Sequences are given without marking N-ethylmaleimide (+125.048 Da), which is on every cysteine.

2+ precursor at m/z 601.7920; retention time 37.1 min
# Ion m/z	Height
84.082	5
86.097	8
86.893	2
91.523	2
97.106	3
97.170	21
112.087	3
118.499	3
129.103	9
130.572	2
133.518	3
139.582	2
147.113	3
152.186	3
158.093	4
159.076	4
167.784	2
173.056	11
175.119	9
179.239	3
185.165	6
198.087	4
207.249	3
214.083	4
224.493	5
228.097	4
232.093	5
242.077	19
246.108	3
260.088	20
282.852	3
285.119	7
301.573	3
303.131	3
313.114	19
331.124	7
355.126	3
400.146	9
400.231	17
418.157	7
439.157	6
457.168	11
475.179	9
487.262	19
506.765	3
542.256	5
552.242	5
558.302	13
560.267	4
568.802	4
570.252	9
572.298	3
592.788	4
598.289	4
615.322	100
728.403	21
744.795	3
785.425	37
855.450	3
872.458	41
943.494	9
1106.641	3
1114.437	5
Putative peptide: DGSASGIGASPQR
Probability correct: 99%
PTMs: none
Calculated monoisotopic mass: 1201.5687 Da
Precursor error: +0.6 ppm
Backbone bonds with an ion: 10 of 12
Protein's organism: Drosophila melanogaster
Fragment ions:
y1 +R: 175.119
y3 +PQ: 400.231
y4 +S: 487.262
y5 +A: 558.302
y6 +G: 615.322
y7 +I: 728.403
y8 +G: 785.425
y9 +S: 872.458
y10 +A: 943.494
b2 +DG: 173.056
b3 +S: 260.088
b4 +A: 331.124
b5 +S: 418.157
b6 +G: 475.179
y1-17: 158.093
y6-17: 598.289
y11-18^2: 506.765
b3-18: 242.077
b4-18: 313.114
b5-18: 400.146
b6-18: 457.168
b7-18: 570.252
a3: 232.093
a4: 303.131
prec-18^2: 592.788
SA internal: 159.076
SAS-18 internal: 228.097
SAS internal: 246.108
Imm-L/I: 86.097
Imm-R-17: 112.087

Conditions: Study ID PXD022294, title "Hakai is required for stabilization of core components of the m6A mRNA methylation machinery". The sample material stems from Drosophila melanogaster. Recorded for this sample: strain: S2R+; material: cells; genotype: control knockdown (lacZ dsRNA). Protease used: trypsin. Measured on Q Exactive Plus (HCD).